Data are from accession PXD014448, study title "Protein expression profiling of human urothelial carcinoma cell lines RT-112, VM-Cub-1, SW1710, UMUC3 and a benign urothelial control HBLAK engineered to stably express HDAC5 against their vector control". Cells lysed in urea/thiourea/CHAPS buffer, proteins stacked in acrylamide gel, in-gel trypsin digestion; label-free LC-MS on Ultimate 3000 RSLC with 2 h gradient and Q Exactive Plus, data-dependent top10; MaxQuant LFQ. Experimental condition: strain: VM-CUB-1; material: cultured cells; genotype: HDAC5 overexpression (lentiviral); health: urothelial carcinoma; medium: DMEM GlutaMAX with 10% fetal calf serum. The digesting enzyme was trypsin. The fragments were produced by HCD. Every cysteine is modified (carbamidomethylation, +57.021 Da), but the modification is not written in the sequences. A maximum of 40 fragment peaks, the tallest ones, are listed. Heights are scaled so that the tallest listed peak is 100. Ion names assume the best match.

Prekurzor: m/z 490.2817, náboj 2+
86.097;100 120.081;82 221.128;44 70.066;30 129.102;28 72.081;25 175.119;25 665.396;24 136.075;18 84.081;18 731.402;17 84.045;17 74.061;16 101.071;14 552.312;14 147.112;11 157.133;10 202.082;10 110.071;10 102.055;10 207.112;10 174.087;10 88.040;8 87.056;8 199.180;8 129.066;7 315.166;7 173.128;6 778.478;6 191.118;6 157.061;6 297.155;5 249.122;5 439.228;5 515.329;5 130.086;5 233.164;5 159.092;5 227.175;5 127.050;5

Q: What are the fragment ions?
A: 175.119 y1 +R | 439.228 y3 +TY | 552.312 y4 +L | 665.396 y5 +I | 778.478 y6 +I | 202.082 b2 +NS | 315.166 b3 +I | 297.155 b3-H2O | 87.056 a1 | 174.087 a2 | 74.061 imm. T | 86.097 imm. L/I | 136.075 imm. Y

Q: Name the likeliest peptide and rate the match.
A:
  NSIILTYR, 99%